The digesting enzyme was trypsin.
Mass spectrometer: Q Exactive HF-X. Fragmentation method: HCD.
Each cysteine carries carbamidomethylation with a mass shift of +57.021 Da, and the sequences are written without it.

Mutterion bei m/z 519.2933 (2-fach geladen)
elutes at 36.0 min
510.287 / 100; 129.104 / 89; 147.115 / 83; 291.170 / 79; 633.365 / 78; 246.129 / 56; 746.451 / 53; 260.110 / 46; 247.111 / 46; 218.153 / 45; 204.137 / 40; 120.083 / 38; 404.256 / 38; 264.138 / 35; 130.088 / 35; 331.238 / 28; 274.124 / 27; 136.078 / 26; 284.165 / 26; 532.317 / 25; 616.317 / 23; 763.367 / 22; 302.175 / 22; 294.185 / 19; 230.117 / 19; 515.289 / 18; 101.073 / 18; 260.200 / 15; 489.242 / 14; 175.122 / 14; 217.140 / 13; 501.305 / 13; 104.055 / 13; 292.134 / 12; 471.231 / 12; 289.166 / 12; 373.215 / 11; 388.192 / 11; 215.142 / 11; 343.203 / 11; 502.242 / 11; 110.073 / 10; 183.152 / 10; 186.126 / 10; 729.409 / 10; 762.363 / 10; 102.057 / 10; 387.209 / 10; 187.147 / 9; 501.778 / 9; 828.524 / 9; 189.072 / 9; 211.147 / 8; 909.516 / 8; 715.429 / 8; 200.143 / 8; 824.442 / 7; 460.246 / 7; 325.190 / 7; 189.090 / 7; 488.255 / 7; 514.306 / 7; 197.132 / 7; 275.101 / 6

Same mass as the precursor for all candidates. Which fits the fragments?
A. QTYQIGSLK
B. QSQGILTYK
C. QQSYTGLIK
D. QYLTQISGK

Answer: D
Matched b and y ions: 5 for A, 2 for B, 3 for C and 9 for D.

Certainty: high
Interpreted peaks:
ion	m/z
a(1)	101.073
y(1)-H2O	129.104
y(1)-NH3	130.088
Y immonium	136.078
y(1)	147.115
y(2)-H2O	186.126
int(LT-CO)	187.147
int(LT-H2O)	197.132
y(2)	204.137
int(LT)	215.142
int(TQ)	230.117
a(2)	264.138
b(2)-H2O	274.124
y(3)	291.170
b(2)	292.134
int(LTQ-H2O)	325.190
int(LTQ)	343.203
b(3)-H2O	387.209
b(3)-NH3	388.192
y(4)	404.256
b(4)-H2O	488.255
b(4)-NH3	489.242
precursor-H2O²⁺	510.287
y(5)-H2O	514.306
y(5)-NH3	515.289
y(5)	532.317
b(5)-H2O	616.317
y(6)	633.365
b(6)-H2O	729.409
y(7)	746.451
y(8)	909.516